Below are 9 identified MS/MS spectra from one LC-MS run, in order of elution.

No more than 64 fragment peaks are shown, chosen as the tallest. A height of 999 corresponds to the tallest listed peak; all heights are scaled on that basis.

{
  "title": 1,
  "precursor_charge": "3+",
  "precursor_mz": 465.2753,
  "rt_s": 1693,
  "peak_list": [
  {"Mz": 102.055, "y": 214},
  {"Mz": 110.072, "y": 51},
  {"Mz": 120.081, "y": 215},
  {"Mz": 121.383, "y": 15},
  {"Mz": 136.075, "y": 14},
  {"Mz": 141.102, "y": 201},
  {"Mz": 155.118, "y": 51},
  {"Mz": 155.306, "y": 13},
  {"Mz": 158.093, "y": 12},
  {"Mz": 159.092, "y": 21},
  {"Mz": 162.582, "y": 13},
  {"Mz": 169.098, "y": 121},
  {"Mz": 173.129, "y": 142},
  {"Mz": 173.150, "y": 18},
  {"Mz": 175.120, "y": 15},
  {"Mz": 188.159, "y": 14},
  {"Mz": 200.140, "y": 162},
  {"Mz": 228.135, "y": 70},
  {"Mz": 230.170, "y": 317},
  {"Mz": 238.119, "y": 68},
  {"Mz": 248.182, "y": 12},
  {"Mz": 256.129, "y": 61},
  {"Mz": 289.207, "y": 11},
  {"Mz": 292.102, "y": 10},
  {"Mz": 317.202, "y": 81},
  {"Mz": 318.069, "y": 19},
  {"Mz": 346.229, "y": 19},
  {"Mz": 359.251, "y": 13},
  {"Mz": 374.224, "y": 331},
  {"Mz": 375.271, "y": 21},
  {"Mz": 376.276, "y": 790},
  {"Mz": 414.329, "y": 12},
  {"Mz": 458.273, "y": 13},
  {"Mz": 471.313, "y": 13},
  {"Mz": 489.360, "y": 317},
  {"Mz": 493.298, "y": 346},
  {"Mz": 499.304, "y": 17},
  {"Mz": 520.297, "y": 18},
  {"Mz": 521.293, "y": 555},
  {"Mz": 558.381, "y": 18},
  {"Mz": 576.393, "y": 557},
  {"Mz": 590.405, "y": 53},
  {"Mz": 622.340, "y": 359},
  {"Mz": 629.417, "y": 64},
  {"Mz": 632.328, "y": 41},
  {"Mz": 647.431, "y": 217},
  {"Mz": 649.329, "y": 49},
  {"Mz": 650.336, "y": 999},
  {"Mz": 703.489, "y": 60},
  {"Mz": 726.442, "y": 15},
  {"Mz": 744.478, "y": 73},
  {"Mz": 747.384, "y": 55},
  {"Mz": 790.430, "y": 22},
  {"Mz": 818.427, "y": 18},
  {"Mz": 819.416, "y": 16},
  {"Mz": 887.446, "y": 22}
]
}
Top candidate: [TMT6plex]-SGFEPASLK[TMT6plex]
Match confidence: secure, 99%
Competing matches: none
PTMs: a TMT 6/10/11-plex tag on the N-terminus and a TMT 6/10/11-plex tag on K9; Molecular formula: C58[13C]8H106N12[15N]2O18; Calculated monoisotopic mass: 1392.8019 Da; Precursor mass error: +1.6 ppm; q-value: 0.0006; Order not fixed by the main ion series: none
Fragment matches: 650.336 = b4; 376.276 = y1; 576.393 = y3; 521.293 = b3; 622.340 = a4; 493.298 = a3; 374.224 = b2; 489.360 = y2; 230.170 = cleaved tag; 647.431 = y4; 120.081 = Imm-F; 102.055 = Imm-E; 141.102 = int(PA-CO); 169.098 = int(PA); 317.202 = b1; 744.478 = y5; 238.119 = int(PAS-H2O); 629.417 = y4-H2O; 256.129 = int(PAS); 747.384 = b5; 632.328 = b4-H2O; 887.446 = b7-H2O; 790.430 = a6; 346.229 = a2; 558.381 = y3-H2O; 818.427 = b6; 359.251 = y1-NH3; 289.207 = a1

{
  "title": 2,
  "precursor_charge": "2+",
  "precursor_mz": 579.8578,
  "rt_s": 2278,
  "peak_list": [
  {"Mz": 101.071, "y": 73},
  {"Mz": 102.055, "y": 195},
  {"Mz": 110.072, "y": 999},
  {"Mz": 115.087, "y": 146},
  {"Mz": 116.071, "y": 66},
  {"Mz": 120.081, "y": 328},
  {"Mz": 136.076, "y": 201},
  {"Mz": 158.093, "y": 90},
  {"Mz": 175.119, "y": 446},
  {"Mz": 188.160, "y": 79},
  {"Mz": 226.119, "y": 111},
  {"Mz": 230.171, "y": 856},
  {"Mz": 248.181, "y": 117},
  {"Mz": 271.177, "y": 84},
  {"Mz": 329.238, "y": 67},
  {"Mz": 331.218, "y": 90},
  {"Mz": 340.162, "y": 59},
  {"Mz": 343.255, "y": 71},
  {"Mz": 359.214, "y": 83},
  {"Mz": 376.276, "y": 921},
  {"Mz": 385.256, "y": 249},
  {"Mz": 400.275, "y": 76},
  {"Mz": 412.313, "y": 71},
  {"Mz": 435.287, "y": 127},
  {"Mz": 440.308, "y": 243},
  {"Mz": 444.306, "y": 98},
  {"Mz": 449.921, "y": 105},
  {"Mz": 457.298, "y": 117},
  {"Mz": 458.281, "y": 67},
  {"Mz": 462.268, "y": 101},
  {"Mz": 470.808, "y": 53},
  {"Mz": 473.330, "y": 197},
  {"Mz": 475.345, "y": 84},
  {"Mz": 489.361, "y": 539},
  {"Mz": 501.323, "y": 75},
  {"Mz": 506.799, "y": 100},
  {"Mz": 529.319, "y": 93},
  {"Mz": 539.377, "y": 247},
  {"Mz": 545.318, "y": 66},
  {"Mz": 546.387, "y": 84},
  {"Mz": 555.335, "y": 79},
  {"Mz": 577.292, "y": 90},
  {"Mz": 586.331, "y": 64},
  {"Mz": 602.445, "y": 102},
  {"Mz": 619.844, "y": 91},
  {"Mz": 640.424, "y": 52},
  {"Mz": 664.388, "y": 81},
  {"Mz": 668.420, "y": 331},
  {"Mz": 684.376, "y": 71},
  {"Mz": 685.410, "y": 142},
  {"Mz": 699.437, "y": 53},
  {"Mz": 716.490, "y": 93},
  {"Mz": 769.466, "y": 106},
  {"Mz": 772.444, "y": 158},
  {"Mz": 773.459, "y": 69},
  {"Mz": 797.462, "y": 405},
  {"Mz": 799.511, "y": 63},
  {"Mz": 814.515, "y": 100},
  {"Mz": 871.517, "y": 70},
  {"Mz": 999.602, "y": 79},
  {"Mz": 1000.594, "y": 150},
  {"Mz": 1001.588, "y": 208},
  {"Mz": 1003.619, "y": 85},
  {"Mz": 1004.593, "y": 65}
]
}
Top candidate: [TMT6plex]-DSLLGGVLR
Match confidence: probable, 90%
Competing matches: none
PTMs: a TMT 6/10/11-plex tag on the N-terminus; Molecular formula: C48[13C]4H92N13[15N]O15; Calculated monoisotopic mass: 1157.6971 Da; Precursor mass error: +3.4 ppm; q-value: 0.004; Order not fixed by the main ion series: S2-L3
Fragment matches: 230.171 = cleaved tag; 175.119 = y1; 772.444 = b6; 814.515 = y8; 158.093 = y1-NH3; 271.177 = y2-NH3; 501.323 = y5; 871.517 = b7; 545.318 = b3

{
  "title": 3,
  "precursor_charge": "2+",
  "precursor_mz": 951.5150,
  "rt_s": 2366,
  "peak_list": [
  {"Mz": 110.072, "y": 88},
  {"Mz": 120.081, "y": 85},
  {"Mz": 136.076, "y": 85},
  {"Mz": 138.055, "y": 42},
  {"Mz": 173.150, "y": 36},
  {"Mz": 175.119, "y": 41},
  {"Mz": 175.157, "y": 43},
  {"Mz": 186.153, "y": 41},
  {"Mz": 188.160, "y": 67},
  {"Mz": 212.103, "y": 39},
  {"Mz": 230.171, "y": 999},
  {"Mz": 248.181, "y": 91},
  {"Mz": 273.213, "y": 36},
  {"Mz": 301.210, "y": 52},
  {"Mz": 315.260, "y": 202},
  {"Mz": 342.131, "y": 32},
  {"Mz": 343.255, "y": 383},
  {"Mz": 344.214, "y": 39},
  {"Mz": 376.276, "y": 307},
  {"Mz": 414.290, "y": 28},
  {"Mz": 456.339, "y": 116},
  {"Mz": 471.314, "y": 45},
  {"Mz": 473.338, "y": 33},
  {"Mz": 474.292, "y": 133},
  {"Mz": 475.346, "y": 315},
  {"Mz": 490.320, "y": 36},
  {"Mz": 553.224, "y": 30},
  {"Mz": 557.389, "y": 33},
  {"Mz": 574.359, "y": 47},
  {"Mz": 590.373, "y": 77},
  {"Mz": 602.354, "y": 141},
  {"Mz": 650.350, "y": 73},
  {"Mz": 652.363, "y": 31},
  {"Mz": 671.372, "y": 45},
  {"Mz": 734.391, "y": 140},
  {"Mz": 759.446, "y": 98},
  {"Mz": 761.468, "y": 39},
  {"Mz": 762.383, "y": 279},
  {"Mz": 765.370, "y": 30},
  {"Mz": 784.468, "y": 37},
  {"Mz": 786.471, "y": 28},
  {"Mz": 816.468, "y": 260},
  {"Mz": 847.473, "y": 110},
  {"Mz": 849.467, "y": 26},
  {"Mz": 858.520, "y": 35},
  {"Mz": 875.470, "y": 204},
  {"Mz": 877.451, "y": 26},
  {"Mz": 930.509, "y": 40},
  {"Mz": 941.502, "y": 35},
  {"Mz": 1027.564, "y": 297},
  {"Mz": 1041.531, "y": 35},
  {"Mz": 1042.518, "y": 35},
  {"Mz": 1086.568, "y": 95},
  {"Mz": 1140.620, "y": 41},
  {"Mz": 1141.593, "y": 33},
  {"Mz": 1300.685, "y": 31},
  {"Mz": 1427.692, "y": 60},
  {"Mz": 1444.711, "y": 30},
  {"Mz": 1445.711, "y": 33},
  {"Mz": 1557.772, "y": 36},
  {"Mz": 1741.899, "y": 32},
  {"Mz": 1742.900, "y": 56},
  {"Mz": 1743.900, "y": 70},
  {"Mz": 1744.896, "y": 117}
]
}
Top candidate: [TMT6plex]-LMQC[Carbamidomethyl]LPNPEDVK[TMT6plex]
Match confidence: secure, 99%
Competing matches: none
PTMs: a TMT 6/10/11-plex tag on the N-terminus, carbamidomethylation on C4 and a TMT 6/10/11-plex tag on K12; Molecular formula: C77[13C]8H142N18[15N]2O24S2; Calculated monoisotopic mass: 1901.0156 Da; Precursor mass error: -0.1 ppm; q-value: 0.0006; Order not fixed by the main ion series: P8-E9
Fragment matches: 230.171 = cleaved tag; 343.255 = b1; 475.346 = y2; 376.276 = y1; 1027.564 = y7; 762.383 = b4; 816.468 = y5; 875.470 = b5; 315.260 = a1; 602.354 = b3; 734.391 = a4; 474.292 = b2; 847.473 = a5; 1086.568 = b7; 590.373 = y3; 1427.692 = b10; 574.359 = a3; 930.509 = y6; 212.103 = int(PN); 342.131 = int(PED); 1300.685 = y9; 553.224 = int(PNPED)

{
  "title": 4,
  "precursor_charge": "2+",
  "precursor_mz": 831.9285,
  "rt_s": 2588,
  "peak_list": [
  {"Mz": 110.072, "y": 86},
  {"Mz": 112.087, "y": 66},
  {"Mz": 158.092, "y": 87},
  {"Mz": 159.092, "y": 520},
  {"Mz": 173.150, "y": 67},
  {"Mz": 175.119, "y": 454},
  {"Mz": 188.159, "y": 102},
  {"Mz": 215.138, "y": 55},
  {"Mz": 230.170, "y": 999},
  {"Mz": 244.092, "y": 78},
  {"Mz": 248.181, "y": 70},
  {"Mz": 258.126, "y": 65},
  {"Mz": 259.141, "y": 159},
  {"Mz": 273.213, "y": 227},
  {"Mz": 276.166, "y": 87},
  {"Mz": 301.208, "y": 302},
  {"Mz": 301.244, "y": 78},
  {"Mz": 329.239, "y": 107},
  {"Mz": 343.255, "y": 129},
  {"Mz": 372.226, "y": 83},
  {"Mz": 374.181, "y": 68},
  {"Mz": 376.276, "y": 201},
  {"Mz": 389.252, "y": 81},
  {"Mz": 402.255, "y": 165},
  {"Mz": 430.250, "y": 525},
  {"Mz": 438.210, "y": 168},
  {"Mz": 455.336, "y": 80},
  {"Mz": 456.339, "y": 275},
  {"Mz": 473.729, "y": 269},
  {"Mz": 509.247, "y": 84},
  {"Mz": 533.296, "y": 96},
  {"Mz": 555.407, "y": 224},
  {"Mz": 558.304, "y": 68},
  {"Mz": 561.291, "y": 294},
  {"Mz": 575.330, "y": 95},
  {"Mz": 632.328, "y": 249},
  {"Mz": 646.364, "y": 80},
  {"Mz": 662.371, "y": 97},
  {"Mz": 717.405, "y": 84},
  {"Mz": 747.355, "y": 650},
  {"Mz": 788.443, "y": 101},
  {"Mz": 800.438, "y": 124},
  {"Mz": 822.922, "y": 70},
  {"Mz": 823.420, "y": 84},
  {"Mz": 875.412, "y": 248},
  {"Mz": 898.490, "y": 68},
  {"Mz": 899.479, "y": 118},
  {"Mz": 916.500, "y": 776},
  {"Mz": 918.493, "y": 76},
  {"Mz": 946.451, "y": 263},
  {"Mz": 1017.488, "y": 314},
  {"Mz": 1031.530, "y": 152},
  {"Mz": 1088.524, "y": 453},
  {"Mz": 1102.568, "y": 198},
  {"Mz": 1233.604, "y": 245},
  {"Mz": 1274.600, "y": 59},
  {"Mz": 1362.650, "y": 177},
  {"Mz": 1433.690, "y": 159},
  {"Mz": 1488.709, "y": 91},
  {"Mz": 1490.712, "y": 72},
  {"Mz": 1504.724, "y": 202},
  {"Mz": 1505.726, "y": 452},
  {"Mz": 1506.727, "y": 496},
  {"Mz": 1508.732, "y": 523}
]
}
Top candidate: [TMT6plex]-AEMADQAAAWLTR
Match confidence: secure, 99%
Competing matches: none
PTMs: a TMT 6/10/11-plex tag on the N-terminus; Molecular formula: C69[13C]4H116N19[15N]O22S; Calculated monoisotopic mass: 1661.8398 Da; Precursor mass error: +1.6 ppm; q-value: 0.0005; Order not fixed by the main ion series: none
Fragment matches: 230.170 = cleaved tag; 916.500 = y8; 747.355 = b5; 430.250 = b2; 159.092 = Imm-W; 175.119 = y1; 1088.524 = b9; 1017.488 = b8; 301.208 = b1; 561.291 = b3; 946.451 = b7; 632.328 = b4; 875.412 = b6; 1233.604 = y11; 273.213 = a1; 1102.568 = y10; 1362.650 = y12; 402.255 = a2; 259.141 = y2-NH3; 1031.530 = y9; 899.479 = y8-NH3; 788.443 = y7; 533.296 = a3; 575.330 = y4; 158.092 = y1-NH3; 276.166 = y2; 717.405 = y6; 823.420 = p-NH3++; 372.226 = y3-NH3; 389.252 = y3; 646.364 = y5; 244.092 = int(DQ); 822.922 = p-H2O++; 558.304 = y4-NH3; 898.490 = y8-H2O; 112.087 = Imm-R-NH3; 258.126 = int(AW); 1274.600 = b10; 215.138 = int(LT)

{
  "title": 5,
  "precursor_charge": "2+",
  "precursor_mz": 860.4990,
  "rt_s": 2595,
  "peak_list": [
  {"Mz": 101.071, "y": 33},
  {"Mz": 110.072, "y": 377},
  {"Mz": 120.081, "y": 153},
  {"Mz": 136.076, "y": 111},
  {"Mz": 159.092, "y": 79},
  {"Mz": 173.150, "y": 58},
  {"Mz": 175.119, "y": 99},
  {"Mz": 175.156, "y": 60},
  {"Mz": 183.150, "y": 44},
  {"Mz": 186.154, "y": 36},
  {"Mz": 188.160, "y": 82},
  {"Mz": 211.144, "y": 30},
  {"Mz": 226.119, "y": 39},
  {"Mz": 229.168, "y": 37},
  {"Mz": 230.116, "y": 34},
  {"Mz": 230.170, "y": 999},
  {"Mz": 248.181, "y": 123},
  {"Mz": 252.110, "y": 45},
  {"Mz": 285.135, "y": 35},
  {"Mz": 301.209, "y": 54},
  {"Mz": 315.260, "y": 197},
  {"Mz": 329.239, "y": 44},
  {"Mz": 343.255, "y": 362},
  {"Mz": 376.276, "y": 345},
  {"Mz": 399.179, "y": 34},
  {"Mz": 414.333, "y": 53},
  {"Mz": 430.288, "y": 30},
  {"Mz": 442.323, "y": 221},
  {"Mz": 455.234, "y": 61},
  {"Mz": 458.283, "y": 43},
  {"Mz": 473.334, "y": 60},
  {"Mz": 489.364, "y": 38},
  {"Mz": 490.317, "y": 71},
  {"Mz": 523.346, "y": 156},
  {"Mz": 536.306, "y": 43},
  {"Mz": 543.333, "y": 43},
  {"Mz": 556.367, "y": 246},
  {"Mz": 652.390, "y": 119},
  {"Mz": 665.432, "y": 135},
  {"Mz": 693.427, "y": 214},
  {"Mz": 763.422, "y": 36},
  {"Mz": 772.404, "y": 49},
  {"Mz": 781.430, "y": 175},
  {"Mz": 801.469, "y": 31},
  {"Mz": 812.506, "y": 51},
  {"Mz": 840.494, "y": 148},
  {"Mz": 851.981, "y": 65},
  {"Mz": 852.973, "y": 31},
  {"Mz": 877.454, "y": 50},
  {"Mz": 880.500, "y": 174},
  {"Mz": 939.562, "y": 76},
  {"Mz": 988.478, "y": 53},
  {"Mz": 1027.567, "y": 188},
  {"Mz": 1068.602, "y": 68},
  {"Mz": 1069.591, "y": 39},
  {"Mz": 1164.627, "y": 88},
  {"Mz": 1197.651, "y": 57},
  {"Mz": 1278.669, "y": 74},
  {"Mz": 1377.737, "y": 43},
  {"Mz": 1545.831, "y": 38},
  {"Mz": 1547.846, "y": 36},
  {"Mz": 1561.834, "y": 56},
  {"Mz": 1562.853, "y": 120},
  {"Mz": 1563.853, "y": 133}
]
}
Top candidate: [TMT6plex]-LVNHFVEEFK[TMT6plex]
Match confidence: secure, 99%
Competing matches: none
PTMs: a TMT 6/10/11-plex tag on the N-terminus and a TMT 6/10/11-plex tag on K10; Molecular formula: C76[13C]8H128N16[15N]2O20; Calculated monoisotopic mass: 1718.9761 Da; Precursor mass error: +4.2 ppm; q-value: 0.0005; Order not fixed by the main ion series: none
Fragment matches: 230.170 = cleaved tag; 110.072 = Imm-H; 343.255 = b1; 376.276 = y1; 556.367 = b3; 442.323 = b2; 693.427 = b4; 315.260 = a1; 1027.567 = y6; 781.430 = y4; 880.500 = y5; 523.346 = y2; 120.081 = Imm-F; 840.494 = b5; 665.432 = a4; 652.390 = y3; 1164.627 = y7; 939.562 = b6; 1278.669 = y8; 1068.602 = b7; 851.981 = p-NH3++; 1197.651 = b8; 252.110 = int(NH); 1377.737 = y9; 763.422 = y4-H2O; 285.135 = int(HF); 399.179 = int(NHF)

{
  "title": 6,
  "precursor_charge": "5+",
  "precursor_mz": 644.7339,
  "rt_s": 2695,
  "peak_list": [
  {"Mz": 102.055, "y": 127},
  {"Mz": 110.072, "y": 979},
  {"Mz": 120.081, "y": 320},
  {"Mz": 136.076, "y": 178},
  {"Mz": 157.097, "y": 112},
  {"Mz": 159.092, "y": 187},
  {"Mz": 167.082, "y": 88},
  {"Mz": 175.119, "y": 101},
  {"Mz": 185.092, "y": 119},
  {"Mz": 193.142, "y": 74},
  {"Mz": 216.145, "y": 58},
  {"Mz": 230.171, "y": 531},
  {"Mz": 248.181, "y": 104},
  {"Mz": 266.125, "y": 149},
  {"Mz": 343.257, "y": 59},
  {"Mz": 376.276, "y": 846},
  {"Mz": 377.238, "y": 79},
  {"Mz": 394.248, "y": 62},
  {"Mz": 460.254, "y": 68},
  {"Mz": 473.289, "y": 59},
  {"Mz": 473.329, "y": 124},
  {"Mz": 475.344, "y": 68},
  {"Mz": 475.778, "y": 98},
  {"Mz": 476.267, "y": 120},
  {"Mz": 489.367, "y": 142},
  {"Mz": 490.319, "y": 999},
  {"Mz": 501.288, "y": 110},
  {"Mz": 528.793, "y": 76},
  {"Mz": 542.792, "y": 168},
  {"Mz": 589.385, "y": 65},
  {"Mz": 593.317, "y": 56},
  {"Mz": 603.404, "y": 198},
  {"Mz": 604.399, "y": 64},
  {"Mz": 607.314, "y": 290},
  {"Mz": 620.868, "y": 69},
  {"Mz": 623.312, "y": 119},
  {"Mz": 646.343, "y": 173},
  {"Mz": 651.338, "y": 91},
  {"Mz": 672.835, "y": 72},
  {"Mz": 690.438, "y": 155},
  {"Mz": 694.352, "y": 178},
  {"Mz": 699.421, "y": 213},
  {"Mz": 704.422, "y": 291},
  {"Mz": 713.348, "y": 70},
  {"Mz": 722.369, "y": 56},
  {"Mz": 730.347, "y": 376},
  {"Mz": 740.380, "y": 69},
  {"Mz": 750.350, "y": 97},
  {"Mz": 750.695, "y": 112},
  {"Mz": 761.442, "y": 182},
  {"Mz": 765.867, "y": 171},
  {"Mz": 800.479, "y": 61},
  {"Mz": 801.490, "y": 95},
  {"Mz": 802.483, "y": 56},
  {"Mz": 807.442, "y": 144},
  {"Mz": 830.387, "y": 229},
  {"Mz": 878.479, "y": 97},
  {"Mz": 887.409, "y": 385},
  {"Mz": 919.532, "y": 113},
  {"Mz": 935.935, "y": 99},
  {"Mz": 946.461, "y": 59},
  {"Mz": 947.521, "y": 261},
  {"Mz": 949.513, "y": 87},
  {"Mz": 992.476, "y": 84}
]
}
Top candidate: [TMT6plex]-FIVDGWHEMDAENPLHQPSPSLNK[TMT6plex]
Match confidence: secure, 99%
Competing matches: none
PTMs: a TMT 6/10/11-plex tag on the N-terminus and a TMT 6/10/11-plex tag on K24; Molecular formula: C139[13C]8H221N35[15N]2O42S; Calculated monoisotopic mass: 3218.6225 Da; Precursor mass error: +3.3 ppm; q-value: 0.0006; Order not fixed by the main ion series: H16-S19, L22-N23
Fragment matches: 490.319 = b2; 110.072 = Imm-H; 376.276 = y1; 230.171 = cleaved tag; 887.409 = b13++; 730.347 = b10++; 120.081 = Imm-F; 704.422 = b4; 607.314 = b8++; 947.521 = b6; 830.387 = b12++; 603.404 = y3; 159.092 = Imm-W; 761.442 = b5; 765.867 = b11++; 542.792 = b7++; 690.438 = y4; 266.125 = int(HQ); 102.055 = Imm-E; 185.092 = int(PS); 157.097 = int(PS-CO); 935.935 = b14++; 167.082 = int(PS-H2O); 992.476 = b15++; 377.238 = b1; 672.835 = b9++; 589.385 = b3; 394.248 = y5++; 473.289 = y2-NH3

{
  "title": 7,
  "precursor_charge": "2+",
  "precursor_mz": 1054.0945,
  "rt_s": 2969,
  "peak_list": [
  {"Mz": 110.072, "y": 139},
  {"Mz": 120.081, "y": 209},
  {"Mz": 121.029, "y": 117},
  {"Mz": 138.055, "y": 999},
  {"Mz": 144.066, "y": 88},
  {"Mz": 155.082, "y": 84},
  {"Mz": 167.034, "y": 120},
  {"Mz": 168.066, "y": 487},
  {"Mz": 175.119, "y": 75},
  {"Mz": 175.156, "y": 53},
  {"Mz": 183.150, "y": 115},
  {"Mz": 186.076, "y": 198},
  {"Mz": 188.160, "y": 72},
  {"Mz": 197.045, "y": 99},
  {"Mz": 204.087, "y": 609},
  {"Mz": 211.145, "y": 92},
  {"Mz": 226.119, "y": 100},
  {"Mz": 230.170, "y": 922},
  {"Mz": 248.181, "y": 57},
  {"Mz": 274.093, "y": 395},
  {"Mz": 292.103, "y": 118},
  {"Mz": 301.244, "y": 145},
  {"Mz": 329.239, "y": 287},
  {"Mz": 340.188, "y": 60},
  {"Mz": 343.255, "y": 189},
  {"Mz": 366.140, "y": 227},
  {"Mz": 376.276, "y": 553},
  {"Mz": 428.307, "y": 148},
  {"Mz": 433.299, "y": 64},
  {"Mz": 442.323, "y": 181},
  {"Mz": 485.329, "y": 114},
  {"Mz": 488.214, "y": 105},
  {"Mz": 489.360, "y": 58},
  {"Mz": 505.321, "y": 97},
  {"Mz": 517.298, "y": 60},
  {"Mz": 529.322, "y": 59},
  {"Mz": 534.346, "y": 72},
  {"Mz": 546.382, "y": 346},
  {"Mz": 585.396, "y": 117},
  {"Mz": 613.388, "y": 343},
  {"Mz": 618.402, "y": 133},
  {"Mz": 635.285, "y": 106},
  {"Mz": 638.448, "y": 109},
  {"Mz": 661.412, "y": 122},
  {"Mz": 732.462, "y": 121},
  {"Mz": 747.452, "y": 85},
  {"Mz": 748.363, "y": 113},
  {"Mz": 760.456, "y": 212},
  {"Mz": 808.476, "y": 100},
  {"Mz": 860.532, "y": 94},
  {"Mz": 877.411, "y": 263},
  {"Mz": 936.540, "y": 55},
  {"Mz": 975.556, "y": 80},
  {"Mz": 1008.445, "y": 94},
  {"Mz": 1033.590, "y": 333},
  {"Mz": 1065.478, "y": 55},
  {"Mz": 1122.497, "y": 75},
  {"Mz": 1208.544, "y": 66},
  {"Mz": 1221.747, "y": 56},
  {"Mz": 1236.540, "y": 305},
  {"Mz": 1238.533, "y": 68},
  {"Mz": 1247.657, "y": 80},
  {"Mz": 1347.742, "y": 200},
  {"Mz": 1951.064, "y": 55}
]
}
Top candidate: [TMT6plex]-VVGQFPFQDIELEK[TMT6plex]
Match confidence: secure, 99%
Competing matches: none
PTMs: a TMT 6/10/11-plex tag on the N-terminus and a TMT 6/10/11-plex tag on K14; Molecular formula: C93[13C]8H157N19[15N]2O27; Calculated monoisotopic mass: 2106.1767 Da; Precursor mass error: -1.1 ppm; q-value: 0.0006; Order not fixed by the main ion series: P6-Q8
Fragment matches: 230.170 = cleaved tag; 376.276 = y1; 613.388 = b4; 329.239 = b1; 760.456 = b5; 120.081 = Imm-F; 1347.742 = y9; 428.307 = b2; 301.244 = a1; 618.402 = y3; 732.462 = a5; 585.396 = a4; 485.329 = b3; 488.214 = int(PFQD); 505.321 = y2; 860.532 = y5; 747.452 = y4; 1247.657 = b9; 975.556 = y6

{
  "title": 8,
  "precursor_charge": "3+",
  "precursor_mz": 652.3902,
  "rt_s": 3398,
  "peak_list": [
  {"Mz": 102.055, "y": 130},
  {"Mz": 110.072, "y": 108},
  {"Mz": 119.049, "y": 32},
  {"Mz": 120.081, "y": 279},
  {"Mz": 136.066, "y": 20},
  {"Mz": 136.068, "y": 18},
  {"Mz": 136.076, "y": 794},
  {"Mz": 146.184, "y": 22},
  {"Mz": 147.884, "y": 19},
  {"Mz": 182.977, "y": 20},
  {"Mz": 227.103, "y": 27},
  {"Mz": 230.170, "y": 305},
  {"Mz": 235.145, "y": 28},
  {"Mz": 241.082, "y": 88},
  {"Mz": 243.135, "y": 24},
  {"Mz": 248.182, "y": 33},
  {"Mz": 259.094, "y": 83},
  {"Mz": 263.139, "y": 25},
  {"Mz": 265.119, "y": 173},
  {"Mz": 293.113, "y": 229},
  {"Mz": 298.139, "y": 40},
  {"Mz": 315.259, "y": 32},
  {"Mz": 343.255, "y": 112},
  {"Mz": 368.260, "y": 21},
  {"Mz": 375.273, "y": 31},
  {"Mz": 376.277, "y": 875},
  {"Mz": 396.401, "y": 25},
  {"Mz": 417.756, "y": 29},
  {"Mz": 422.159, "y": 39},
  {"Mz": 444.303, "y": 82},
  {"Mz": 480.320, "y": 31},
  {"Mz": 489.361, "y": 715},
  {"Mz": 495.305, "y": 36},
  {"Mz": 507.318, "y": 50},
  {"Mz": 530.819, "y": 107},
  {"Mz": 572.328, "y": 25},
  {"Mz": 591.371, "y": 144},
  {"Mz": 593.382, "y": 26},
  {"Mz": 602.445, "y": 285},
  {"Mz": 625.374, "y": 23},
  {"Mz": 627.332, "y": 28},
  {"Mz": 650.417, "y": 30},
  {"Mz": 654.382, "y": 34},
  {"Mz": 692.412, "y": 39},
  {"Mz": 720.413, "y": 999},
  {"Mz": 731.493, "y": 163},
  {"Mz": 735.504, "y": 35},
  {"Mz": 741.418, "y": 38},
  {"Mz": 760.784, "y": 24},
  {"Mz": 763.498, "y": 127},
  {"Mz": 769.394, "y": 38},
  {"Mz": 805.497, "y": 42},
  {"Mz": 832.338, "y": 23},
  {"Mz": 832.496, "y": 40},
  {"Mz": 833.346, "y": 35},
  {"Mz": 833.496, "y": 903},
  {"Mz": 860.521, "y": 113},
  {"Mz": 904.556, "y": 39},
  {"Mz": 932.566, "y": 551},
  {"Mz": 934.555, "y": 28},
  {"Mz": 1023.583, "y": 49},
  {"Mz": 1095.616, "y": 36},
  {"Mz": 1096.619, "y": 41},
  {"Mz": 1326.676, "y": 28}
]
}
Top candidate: [TMT6plex]-ITFELVYEELLK[TMT6plex]
Match confidence: secure, 99%
Competing matches: none
PTMs: a TMT 6/10/11-plex tag on the N-terminus and a TMT 6/10/11-plex tag on K12; Molecular formula: C88[13C]8H153N15[15N]2O25; Calculated monoisotopic mass: 1954.1433 Da; Precursor mass error: +2.8 ppm; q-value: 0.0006; Order not fixed by the main ion series: Y7-E8
Fragment matches: 720.413 = b4; 833.496 = b5; 376.277 = y1; 136.076 = Imm-Y; 489.361 = y2; 932.566 = b6; 230.170 = cleaved tag; 602.445 = y3; 120.081 = Imm-F; 293.113 = int(YE); 265.119 = int(YE-CO); 731.493 = y4; 591.371 = b3; 102.055 = Imm-E; 343.255 = b1; 241.082 = int(EE-H2O); 259.094 = int(EE); 444.303 = b2; 805.497 = a5; 422.159 = int(YEE); 315.259 = a1; 235.145 = int(VY-CO); 263.139 = int(VY); 243.135 = int(EL)

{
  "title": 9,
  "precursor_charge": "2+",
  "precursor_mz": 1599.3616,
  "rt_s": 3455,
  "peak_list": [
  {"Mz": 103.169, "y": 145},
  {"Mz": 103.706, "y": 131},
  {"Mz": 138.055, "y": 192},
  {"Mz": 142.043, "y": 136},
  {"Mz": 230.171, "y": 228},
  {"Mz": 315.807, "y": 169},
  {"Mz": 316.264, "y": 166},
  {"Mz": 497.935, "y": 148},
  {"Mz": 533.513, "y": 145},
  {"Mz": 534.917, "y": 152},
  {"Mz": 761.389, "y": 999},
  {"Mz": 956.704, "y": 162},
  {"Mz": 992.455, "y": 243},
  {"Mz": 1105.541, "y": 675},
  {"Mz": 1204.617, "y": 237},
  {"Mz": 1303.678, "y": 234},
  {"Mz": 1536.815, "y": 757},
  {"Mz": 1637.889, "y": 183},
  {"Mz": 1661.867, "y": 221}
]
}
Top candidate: [TMT6plex]-EVTSDSGSIVVSGLTPGVEYVYTIQVLR
Match confidence: probable, 90%
Competing matches: none
PTMs: a TMT 6/10/11-plex tag on the N-terminus; Molecular formula: C140[13C]4H234N33[15N]O47; Calculated monoisotopic mass: 3196.7070 Da; Precursor mass error: +0.5 ppm; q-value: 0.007; Order not fixed by the main ion series: E1-D5, S6-S8, S12-L14, P16-R28
Fragment matches: 761.389 = b5; 1536.815 = y13; 1105.541 = b9; 992.455 = b8; 1204.617 = b10; 1303.678 = b11; 1661.867 = b15; 1637.889 = y14

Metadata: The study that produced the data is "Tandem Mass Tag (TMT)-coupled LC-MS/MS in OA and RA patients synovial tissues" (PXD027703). Origin (species): Homo sapiens. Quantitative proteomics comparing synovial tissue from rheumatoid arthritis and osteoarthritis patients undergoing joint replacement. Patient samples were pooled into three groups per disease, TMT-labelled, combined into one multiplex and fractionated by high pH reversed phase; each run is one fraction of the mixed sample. The sample: run type: fraction series; material: synovial tissue; mixed groups: rheumatoid arthritis pools and osteoarthritis pools; extract: high pH reversed-phase peptide fraction. The digestion used trypsin. Mass spectrometer Q Exactive, fragmentation HCD.